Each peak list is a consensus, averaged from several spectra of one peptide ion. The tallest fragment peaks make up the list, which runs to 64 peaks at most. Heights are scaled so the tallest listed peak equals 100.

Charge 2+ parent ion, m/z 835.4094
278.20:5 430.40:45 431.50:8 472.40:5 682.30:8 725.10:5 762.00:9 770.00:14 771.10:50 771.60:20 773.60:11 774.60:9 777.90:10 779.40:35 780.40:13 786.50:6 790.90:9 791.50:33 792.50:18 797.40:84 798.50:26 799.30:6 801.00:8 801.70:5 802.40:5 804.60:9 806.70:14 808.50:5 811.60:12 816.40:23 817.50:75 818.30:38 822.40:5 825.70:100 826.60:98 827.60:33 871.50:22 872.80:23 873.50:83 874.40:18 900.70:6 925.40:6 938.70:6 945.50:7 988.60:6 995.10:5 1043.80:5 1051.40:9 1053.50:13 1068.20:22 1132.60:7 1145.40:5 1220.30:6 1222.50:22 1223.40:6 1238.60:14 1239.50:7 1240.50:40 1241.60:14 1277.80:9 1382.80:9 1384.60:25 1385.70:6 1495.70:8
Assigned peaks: 797.40 (b6), 873.50 (y9), 771.10 (y14²⁺), 430.40 (y4), 1240.50 (b11), 779.40 (b6-H2O), 798.50 (b6+i), 1384.60 (y13), 1222.50 (b11-H2O), 874.40 (y9+i), 1241.60 (b11+i), 762.00 (y14-H2O²⁺), 1382.80 (b13), 682.30 (b5), 431.50 (y4+i), 1495.70 (b14), 1385.70 (y13+i), 925.40 (b8), 988.60 (y10), 802.40 (y8)
ID: ERPWLDAGPCDAALR (99%)
Chemical formula: C72H112N22O22S
Calculated mass: 1668.8042 Da
Stretches of unproven order: P3-L5, P9-D11

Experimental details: Organism(s): Gallus gallus. Fragmentation technique: CID. Low-resolution MS/MS; allow 0.5 m/z on fragment masses.